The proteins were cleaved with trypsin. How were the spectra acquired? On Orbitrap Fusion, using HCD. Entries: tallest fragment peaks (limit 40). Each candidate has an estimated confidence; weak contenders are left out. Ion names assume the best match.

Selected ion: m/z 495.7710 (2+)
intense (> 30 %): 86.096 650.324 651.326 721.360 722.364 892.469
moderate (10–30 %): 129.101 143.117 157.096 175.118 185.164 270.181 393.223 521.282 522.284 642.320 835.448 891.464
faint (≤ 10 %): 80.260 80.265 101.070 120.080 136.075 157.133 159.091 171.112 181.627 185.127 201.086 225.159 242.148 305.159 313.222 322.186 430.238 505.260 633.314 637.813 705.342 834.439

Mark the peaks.
175.12 (y1 +R), 322.19 (y2 +F), 393.22 (y3 +A), 521.28 (y4 +Q), 650.32 (y5 +E), 721.36 (y6 +A), 834.44 (y7 +L), 891.46 (y8 +G), 157.10 (b2 +VG), 270.18 (b3 +L), 305.16 (y2-NH3), 129.10 (a2), 143.12 (int(GL-CO)), 157.13 (int(LA-CO)), 171.11 (int(GL)), 185.13 (int(LA)), 201.09 (int(AE)), 242.15 (int(GLA)), 86.10 (immonium L/I), 101.07 (immonium Q), 120.08 (immonium F)

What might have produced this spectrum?
VGLAEQAFR
How sure: 99%

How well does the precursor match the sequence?
Theoretical m/z = 495.7720, thus error = -2.0 ppm.

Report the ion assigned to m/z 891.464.
m/z 891.464 is assigned as y8, that is, the last 8 residues (GLAEQAFR), charge 1+.

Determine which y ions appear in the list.
y1, y2, y3, y4, y5, y6, y7 and y8.

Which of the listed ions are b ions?
b2 and b3.